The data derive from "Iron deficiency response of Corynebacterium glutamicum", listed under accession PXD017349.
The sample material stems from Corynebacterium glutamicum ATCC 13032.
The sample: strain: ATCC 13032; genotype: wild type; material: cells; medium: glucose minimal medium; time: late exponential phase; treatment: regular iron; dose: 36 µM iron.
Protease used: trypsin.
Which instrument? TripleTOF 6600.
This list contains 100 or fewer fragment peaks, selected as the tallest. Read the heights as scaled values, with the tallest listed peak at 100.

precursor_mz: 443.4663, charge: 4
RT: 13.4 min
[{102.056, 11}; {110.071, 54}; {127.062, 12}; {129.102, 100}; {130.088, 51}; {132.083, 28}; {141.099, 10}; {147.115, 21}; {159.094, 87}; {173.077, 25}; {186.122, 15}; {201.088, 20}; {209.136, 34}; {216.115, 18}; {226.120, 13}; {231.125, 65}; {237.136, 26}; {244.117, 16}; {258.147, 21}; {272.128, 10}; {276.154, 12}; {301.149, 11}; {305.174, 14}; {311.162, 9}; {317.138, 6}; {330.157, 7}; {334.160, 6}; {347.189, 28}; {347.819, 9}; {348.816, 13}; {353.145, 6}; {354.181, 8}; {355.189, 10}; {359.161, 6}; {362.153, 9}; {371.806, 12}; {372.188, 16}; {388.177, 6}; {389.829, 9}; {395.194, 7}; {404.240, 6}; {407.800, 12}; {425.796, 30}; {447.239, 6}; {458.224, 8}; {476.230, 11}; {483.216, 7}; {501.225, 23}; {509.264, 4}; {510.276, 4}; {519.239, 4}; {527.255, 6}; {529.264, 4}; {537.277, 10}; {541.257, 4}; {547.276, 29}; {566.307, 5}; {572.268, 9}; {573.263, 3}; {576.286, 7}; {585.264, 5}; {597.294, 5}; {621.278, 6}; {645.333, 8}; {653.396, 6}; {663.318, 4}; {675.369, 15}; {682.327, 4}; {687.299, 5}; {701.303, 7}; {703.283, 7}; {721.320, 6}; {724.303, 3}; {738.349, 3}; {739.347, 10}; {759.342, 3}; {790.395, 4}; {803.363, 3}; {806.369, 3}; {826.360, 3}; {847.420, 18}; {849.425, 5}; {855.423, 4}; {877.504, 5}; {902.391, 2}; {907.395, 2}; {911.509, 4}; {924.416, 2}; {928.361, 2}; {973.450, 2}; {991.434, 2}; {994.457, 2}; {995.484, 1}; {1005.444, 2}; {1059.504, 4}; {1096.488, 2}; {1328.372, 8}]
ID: GKHVDGSGWGDKAEAEK, probability 0.99
Molecular formula: C75H115N23O27 | Calculated monoisotopic mass: 1769.8333 Da | Mass error: +1.6 ppm | Matched intensity: 48% | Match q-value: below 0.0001 | Species: Corynebacterium glutamicum | Measured neutral mass: 1769.836 Da
Assigned peaks: 147.115 (y1); 276.154 (y2); 347.189 (y3); 476.230 (y4); 547.276 (y5); 675.369 (y6); 790.395 (y7); 847.420 (y8); 186.122 (b2); 537.277 (b5); 738.349 (b8); 924.416 (b9); 1096.488 (b11); 129.102 (y1-18); 130.088 (y1-17); 258.147 (y2-18); 458.224 (y4-18); 529.264 (y5-18); 305.174 (b3-18); 404.240 (b4-18); 576.286 (b6-18); 663.318 (b7-18); 721.320 (b8-17); 907.395 (b9-17); 739.347 (b15-18^2); 301.149 (int(GDK)); 372.188 (int(GDKA)); 102.056 (imm(E)); 110.071 (imm(H)); 159.094 (imm(W))